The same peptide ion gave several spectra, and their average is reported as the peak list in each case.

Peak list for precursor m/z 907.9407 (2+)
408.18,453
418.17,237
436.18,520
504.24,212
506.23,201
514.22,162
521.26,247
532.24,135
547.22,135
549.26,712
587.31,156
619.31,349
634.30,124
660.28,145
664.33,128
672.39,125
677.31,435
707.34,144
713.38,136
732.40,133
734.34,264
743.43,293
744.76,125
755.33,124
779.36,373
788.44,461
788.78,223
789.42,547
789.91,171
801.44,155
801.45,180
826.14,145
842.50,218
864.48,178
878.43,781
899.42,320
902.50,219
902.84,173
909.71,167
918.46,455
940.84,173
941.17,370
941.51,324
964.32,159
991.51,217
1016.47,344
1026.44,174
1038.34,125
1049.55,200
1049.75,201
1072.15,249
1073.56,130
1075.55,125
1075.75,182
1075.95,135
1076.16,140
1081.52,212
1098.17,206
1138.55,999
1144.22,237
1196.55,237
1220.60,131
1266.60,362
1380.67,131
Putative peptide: SSNFLQGYEGILEAMR [firm]
PTMs: none
Calculated monoisotopic mass: 1813.8669 Da
Share of listed intensity explained: 43%
Residues the ladder does not order: S1-F4, E13-R16
Annotation: 408.18 = a4, 418.17 = b4-H2O, 436.18 = b4, 506.23 = y4, 521.26 = a5, 532.24 = b5-NH3, 549.26 = b5, 619.31 = y5, 677.31 = b6, 732.40 = y6, 734.34 = b7, 789.42 = y7, 899.42 = precursor-NH3++, 918.46 = y8, 1026.44 = b9, 1081.52 = y9, 1138.55 = y10, 1196.55 = b11, 1266.60 = y11

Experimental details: The biological material was derived from Zea mays. Fragment ions were generated by CID.